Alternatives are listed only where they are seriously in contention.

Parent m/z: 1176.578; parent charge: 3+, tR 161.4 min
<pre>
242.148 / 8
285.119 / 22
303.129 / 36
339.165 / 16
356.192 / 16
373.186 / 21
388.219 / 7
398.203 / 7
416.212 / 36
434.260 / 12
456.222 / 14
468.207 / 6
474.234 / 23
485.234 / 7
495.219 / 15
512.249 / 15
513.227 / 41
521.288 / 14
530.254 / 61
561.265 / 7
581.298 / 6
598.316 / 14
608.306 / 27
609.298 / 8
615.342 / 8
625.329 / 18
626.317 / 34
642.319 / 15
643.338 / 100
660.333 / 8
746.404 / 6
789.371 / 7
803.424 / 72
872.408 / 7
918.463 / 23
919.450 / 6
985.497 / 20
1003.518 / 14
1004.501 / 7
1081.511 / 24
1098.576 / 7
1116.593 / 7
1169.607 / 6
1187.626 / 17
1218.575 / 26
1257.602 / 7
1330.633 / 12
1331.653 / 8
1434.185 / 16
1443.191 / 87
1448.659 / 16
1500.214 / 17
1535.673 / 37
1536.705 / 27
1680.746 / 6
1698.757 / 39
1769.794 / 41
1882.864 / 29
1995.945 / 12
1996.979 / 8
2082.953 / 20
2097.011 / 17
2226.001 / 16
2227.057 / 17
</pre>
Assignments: 434.260 (y4); 521.288 (y5 +S); 746.404 (y7 +PQ); 803.424 (y8 +G); 1081.511 (y10 +YD); 1218.575 (y11 +H); 1448.659 (y13 +TE); 1698.757 (y15 +YS); 1769.794 (y16 +A); 1882.864 (y17 +L); 1995.945 (y18 +L); 2097.011 (y19 +T); 1330.633 (y24(2+)); 1443.191 (y26(2+) +PQ); 303.129 (b3 +SSQ); 416.212 (b4 +L); 530.254 (b5 +N); 643.338 (b6 +I); 1680.746 (y15-18); 1434.185 (y26-18(2+)); 285.119 (b3-18); 398.203 (b4-18); 512.249 (b5-18); 513.227 (b5-17); 625.329 (b6-18); 626.317 (b6-17); 388.219 (a4); 615.342 (a6); 242.148 (internal QL); 356.192 (internal QLN); 373.186 (internal PQF); 474.234 (internal PQFT); 561.265 (internal PQFTS); 660.333 (internal PQFTSV)
First choice: SSQLNIPQFTSVETLLAYSTEHYDGPQSSLSK (confident, 99%)
Mods: none
Molecular formula: C155H239N39O55
Bonds covered: 17 of 31
Protein: Protein SGE1 (SGE1, P33335)
Position in protein: 472-503
Organism: Saccharomyces cerevisiae
Observed mass: 3526.712 Da

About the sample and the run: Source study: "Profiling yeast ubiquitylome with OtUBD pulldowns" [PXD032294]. In terms of species, the sample is from Saccharomyces cerevisiae. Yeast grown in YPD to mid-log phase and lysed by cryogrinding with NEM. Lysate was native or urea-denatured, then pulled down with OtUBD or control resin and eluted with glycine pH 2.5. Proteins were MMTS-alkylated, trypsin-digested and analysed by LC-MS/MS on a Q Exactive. Sample details: material: whole cell lysate, affinity pulldown eluate; medium: YPD; time: mid-exponential phase. enzyme=trypsin. Instrument of acquisition: Q Exactive.